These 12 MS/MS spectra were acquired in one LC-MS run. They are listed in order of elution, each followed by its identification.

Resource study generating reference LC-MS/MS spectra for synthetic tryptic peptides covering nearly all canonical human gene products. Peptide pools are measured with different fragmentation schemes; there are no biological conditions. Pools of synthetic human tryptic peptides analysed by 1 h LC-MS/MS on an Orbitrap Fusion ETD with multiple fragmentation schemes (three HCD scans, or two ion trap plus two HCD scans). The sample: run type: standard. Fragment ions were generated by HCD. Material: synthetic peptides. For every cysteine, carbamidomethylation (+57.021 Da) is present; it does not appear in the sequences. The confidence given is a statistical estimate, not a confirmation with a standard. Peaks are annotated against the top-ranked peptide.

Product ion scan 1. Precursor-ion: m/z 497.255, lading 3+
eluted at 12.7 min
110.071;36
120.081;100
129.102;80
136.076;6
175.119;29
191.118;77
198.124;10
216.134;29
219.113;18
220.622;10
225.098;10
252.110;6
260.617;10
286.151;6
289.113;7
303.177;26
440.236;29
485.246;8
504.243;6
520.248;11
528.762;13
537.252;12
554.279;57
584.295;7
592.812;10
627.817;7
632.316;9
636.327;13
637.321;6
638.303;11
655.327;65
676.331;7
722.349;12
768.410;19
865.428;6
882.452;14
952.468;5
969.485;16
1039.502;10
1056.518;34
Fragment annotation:
175.119,y1
303.177,y2
440.236,y3
220.622,y3^2
554.279,y4
655.327,y5
768.410,y6
882.452,y7
969.485,y8
485.246,y8^2
1056.518,y9
528.762,y9^2
592.812,y10^2
636.327,y11^2
219.113,b2
722.349,b7
286.151,y2-NH3
537.252,y4-NH3
637.321,y5-H2O
638.303,y5-NH3
865.428,y7-NH3
952.468,y8-NH3
520.248,y9-NH3^2
584.295,y10-NH3^2
627.817,y11-NH3^2
504.243,b5-NH3
191.118,a2
198.124,internal SK-H2O
216.134,internal SK
252.110,internal NH
289.113,internal SSN
110.071,immonium H
120.081,immonium F
Interpretation: AFSKSSNLTNHQR
Confidence in the match: confident
Also possible: none
Formula: C62H100N22O21
Cleavages seen: 11 of 12

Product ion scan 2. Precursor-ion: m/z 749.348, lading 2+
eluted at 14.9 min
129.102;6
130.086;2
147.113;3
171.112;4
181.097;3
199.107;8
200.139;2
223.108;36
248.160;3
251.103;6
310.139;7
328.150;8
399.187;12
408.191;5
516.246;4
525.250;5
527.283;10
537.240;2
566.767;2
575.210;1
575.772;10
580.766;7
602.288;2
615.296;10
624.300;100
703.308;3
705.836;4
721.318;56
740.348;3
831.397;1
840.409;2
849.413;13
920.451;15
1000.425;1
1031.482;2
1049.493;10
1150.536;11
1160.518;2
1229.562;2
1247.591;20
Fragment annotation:
147.113,y1
248.160,y2
408.191,y3
721.318,y6
849.413,y7
920.451,y8
1049.493,y9
525.250,y9^2
1150.536,y10
575.772,y10^2
1247.591,y11
624.300,y11^2
705.836,y12^2
251.103,b2
129.102,y1-H2O
130.086,y1-NH3
703.308,y6-H2O
831.397,y7-H2O
1031.482,y9-H2O
516.246,y9-H2O^2
566.767,y10-H2O^2
615.296,y11-H2O^2
223.108,a2
740.348,precursor-H2O^2
171.112,internal PT-CO
181.097,internal PT-H2O
199.107,internal PT
200.139,internal AK
310.139,internal PTE-H2O
328.150,internal PTE
399.187,internal PTEA
527.283,internal PTEAK
575.210,internal PSECT
Interpretation: SYPTEAKPSECTK
Confidence in the match: confident
Also possible: none
Formula: C63H100N16O24S
Cleavages seen: 10 of 12

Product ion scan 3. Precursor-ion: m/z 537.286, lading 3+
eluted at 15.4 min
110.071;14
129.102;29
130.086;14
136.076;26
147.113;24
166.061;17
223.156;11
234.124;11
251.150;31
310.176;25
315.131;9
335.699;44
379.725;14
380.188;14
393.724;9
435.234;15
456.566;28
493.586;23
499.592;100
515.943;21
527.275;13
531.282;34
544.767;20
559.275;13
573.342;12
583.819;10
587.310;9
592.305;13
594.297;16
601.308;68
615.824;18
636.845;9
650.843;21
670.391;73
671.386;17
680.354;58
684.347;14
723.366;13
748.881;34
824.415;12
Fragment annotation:
147.113,y1
310.176,y2
723.366,y6
824.415,y7
680.354,y11^2
748.881,y12^2
499.592,y12^3
251.150,b2
393.724,b6^2
601.308,b10^2
650.843,b11^2
129.102,y1-H2O
130.086,y1-NH3
592.305,b10-H2O^2
223.156,a2
531.282,precursor-H2O^3
315.131,internal GEQ
110.071,immonium H
136.076,immonium Y
Interpretation: IHERIHTGEQVYK
Confidence in the match: confident
Also possible: none
Formula: C71H112N22O21
Cleavages seen: 7 of 12

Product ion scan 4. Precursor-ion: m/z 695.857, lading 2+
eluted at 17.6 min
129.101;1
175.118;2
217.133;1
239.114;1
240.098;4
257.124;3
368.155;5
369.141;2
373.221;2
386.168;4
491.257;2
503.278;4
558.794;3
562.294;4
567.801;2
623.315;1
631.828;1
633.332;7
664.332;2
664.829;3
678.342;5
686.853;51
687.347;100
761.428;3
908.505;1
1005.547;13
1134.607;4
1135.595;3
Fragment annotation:
175.118,y1
491.257,y5
562.294,y6
633.332,y7
761.428,y8
1005.547,y10
503.278,y10^2
567.801,y11^2
631.828,y12^2
257.124,b2
386.168,b3
558.794,y11-H2O^2
623.315,y12-NH3^2
239.114,b2-H2O
240.098,b2-NH3
368.155,b3-H2O
369.141,b3-NH3
686.853,precursor-H2O^2
687.347,precursor-NH3^2
373.221,internal PFK
Interpretation: QQEPFKAAGTSAR
Confidence in the match: confident
Also possible: none
Formula: C59H95N19O20
Cleavages seen: 8 of 12

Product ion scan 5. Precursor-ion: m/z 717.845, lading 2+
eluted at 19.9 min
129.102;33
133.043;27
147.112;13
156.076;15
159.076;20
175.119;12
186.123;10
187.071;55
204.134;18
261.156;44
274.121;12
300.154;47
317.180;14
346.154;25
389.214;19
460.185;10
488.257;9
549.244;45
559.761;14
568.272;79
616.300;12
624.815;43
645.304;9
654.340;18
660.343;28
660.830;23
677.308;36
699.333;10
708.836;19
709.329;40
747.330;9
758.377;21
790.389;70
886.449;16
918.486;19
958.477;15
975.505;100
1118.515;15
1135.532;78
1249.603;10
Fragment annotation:
147.112,y1
204.134,y2
261.156,y3
389.214,y4
549.244,y5
677.308,y6
790.389,y7
918.486,y8
975.505,y9
488.257,y9^2
1135.532,y10
568.272,y10^2
624.815,y11^2
187.071,b2
300.154,b3
460.185,b4
645.304,b6
758.377,b7
886.449,b8
129.102,y1-H2O
186.123,y2-H2O
958.477,y9-NH3
1118.515,y10-NH3
559.761,y10-NH3^2
616.300,y11-NH3^2
159.076,a2
708.836,precursor-H2O^2
709.329,precursor-NH3^2
274.121,internal LC
346.154,internal CGK
133.043,immonium C(cam)
Interpretation: DALCGKLQCQGGK
Confidence in the match: confident
Also possible: none
Formula: C57H99N19O20S2
Cleavages seen: 11 of 12

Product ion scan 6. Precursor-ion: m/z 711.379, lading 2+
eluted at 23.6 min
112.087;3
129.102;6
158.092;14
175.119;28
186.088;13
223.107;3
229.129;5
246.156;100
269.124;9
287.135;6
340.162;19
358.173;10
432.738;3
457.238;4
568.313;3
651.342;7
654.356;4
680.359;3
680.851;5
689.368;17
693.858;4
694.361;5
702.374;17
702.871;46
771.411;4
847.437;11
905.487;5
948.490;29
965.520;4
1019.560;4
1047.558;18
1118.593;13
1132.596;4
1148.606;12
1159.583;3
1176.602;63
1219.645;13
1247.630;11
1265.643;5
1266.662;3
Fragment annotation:
175.119,y1
246.156,y2
651.342,y5
432.738,y7^2
965.520,y8
568.313,y10^2
654.356,y12^2
186.088,b2
287.135,b3
358.173,b4
457.238,b5
771.411,b8
1047.558,b10
1176.602,b11
1247.630,b12
229.129,y2-NH3
847.437,y7-NH3
948.490,y8-NH3
1118.593,y10-NH3
1219.645,y11-NH3
269.124,b3-H2O
340.162,b4-H2O
1159.583,b11-NH3
158.092,a2
1019.560,a10
1148.606,a11
702.374,precursor-H2O^2
702.871,precursor-NH3^2
112.087,immonium R-NH3
Interpretation: NATAVTGRYIEAR
Confidence in the match: confident
Also possible: none
Formula: C60H100N20O20
Cleavages seen: 10 of 12

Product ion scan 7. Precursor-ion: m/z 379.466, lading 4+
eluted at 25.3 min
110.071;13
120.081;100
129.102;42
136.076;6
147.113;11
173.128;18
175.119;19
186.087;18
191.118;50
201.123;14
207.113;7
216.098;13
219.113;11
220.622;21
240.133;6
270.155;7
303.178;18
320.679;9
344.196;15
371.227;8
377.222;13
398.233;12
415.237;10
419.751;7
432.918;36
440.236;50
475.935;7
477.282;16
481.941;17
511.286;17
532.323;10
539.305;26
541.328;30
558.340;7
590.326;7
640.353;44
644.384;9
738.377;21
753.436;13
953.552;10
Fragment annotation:
175.119,y1
303.178,y2
440.236,y3
220.622,y3^2
539.305,y4
270.155,y4^2
640.353,y5
320.679,y5^2
753.436,y6
377.222,y6^2
953.552,y8
477.282,y8^2
541.328,y9^2
432.918,y11^3
481.941,y12^3
219.113,b2
532.323,y9-H2O^2
191.118,a2
173.128,internal SL-CO
201.123,internal SL
216.098,internal SQ
110.071,immonium H
120.081,immonium F
Interpretation: AFSQKSLLTVHQR
Confidence in the match: confident
Also possible: none
Formula: C67H111N21O19
Cleavages seen: 10 of 12

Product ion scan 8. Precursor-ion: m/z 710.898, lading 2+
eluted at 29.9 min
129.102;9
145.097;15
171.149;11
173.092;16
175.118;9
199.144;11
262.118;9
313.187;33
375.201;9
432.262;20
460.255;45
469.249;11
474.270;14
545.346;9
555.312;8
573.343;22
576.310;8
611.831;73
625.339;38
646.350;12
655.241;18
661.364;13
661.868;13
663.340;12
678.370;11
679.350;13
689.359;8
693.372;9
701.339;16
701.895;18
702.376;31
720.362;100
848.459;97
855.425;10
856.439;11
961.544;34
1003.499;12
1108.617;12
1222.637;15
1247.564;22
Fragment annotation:
175.118,y1
576.310,y5
663.340,y6
720.362,y7
848.459,y8
961.544,y9
1108.617,y10
611.831,y11^2
661.364,y12^2
199.144,b2
313.187,b3
460.255,b4
573.343,b5
171.149,a2
432.262,a4
545.346,a5
701.895,precursor-H2O^2
702.376,precursor-NH3^2
262.118,internal NF
375.201,internal NFI
474.270,internal VNFI
661.868,y12^2+i
Interpretation: VVNFIKGSSLNSR
Confidence in the match: confident
Also possible: none
Formula: C62H105N19O19
Cleavages seen: 9 of 12

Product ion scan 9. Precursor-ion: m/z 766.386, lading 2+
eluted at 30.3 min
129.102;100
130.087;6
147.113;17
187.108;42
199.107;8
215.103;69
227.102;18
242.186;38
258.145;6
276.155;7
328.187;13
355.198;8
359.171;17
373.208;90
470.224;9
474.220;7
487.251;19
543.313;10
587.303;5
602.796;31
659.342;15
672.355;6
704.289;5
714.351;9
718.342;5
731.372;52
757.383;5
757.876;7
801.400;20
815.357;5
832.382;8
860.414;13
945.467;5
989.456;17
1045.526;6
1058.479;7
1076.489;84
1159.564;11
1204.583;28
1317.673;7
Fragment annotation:
147.113,y1
276.155,y2
373.208,y3
487.251,y4
731.372,y6
860.414,y7
989.456,y8
1076.489,y9
1204.583,y10
602.796,y10^2
1317.673,y11
659.342,y11^2
215.103,b2
328.187,b3
543.313,b5
672.355,b6
801.400,b7
1045.526,b9
1159.564,b10
129.102,y1-H2O
130.087,y1-NH3
258.145,y2-H2O
355.198,y3-H2O
470.224,y4-NH3
714.351,y6-NH3
1058.479,y9-H2O
187.108,a2
757.383,precursor-H2O^2
757.876,precursor-NH3^2
199.107,internal EP-CO
227.102,internal EP
242.186,internal LK
359.171,internal PFN
474.220,internal KSEE
Interpretation: DVLKSEEPFNPEK
Confidence in the match: confident
Also possible: none
Formula: C68H106N16O24
Cleavages seen: 10 of 12

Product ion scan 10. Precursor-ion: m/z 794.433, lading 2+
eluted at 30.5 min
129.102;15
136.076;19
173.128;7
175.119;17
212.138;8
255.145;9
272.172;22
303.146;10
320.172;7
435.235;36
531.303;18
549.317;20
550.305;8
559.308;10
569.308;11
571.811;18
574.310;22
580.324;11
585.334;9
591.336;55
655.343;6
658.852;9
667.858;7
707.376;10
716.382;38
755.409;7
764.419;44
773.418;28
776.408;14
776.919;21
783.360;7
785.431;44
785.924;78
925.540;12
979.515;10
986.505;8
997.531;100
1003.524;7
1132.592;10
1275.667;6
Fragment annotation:
175.119,y1
272.172,y2
591.336,y4
1003.524,y8
580.324,y9^2
585.334,b5
997.531,b9
658.852,b11^2
707.376,b12^2
255.145,y2-NH3
574.310,y4-NH3
986.505,y8-NH3
571.811,y9-NH3^2
655.343,b6-NH3
979.515,b9-H2O
173.128,a2
785.431,precursor-H2O^2
785.924,precursor-NH3^2
320.172,internal YR
136.076,immonium Y
Interpretation: ISLDRSIPDYRPR
Confidence in the match: probable
Also possible: none
Formula: C69H114N22O21
Cleavages seen: 5 of 12

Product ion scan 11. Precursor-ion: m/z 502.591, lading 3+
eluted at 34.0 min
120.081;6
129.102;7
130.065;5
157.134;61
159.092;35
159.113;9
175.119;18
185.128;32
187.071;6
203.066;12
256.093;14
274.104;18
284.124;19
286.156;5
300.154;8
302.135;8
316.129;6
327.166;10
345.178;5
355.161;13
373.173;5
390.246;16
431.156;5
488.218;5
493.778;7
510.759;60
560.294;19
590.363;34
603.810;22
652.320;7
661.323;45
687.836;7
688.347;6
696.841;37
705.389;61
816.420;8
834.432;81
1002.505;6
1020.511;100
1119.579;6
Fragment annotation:
175.119,y1
390.246,y3
590.363,y5
705.389,y6
834.432,y7
1020.511,y8
510.759,y8^2
1119.579,y9
560.294,y9^2
603.810,y10^2
661.323,y11^2
696.841,y12^2
185.128,b2
300.154,b3
816.420,y7-H2O
1002.505,y8-H2O
652.320,y11-H2O^2
687.836,y12-H2O^2
157.134,a2
187.071,internal AD
203.066,internal DS
256.093,internal ADS-H2O
274.104,internal ADS
284.124,internal DSV-H2O
286.156,internal VW
302.135,internal DSV
316.129,internal WE
373.173,internal ADSV
431.156,internal WED
488.218,internal DSVW
159.092,immonium W
Interpretation: LADSVWEDSLSKR
Confidence in the match: confident
Also possible: none
Formula: C65H104N18O23
Cleavages seen: 10 of 12

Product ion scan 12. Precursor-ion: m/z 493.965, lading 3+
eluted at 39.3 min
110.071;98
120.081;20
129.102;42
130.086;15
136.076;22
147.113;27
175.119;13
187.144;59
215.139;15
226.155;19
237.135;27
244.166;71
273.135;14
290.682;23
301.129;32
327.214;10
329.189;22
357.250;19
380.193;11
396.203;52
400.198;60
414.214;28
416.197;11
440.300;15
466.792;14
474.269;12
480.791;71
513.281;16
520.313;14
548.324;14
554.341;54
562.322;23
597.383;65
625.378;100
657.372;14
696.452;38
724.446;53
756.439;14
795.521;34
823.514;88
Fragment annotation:
147.113,y1
244.166,y2
357.250,y3
520.313,y4
657.372,y5
329.189,y5^2
756.439,y6
327.214,b3
440.300,b4
554.341,b5
625.378,b6
724.446,b7
823.514,b8
480.791,b9^2
562.322,b10^2
129.102,y1-H2O
130.086,y1-NH3
226.155,y2-H2O
597.383,a6
696.452,a7
795.521,a8
237.135,internal VH
273.135,internal HY-CO
301.129,internal HY
400.198,internal VHY
414.214,internal HYL
513.281,internal VHYL
110.071,immonium H
136.076,immonium Y
Interpretation: GRLLNAVVHYLPK
Confidence in the match: confident
Also possible: none
Formula: C69H114N20O16
Cleavages seen: 10 of 12